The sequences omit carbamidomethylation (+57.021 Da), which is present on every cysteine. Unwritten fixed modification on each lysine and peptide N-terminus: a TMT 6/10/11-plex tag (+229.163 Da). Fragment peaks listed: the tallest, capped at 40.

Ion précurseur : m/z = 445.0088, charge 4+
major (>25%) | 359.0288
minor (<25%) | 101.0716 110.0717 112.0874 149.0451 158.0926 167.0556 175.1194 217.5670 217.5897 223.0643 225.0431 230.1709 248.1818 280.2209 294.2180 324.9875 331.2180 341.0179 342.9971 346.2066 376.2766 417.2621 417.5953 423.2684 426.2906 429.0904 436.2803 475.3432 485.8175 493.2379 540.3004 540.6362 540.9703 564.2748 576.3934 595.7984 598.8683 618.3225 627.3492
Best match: KPFRPEASGSSR
Estimated confidence: high, 90%
PTMs: only the fixed ones
Chemical formula: C72[13C]8H131N21[15N]2O22
Calculated monoisotopic mass: 1776.0048 Da
Precursor error: +0.7 ppm
Organism: Rattus norvegicus
Measured neutral mass: 1776.006 Da
Order not shown by the fragments: P2-E6, S8-S11
Assignments: y1+ 175.1194, y5+ 493.2379, y6+ 564.2748, y11++ 595.7984, b1++ 294.2180, y1-NH3+ 158.0926, b4-NH3++ 485.8175, b6-NH3++ 598.8683, imm R-NH3 112.0874, cleaved tag 230.1709

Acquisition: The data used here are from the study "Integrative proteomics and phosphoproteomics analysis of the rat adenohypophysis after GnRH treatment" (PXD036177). Sample: Rattus norvegicus. The sample: material: adenohypophysis; multiplexed conditions: negative control and GnRH (gonadorelin) treated. Cleaved with trypsin. Spectra were acquired by HCD fragmentation; the instrument was Q Exactive HF.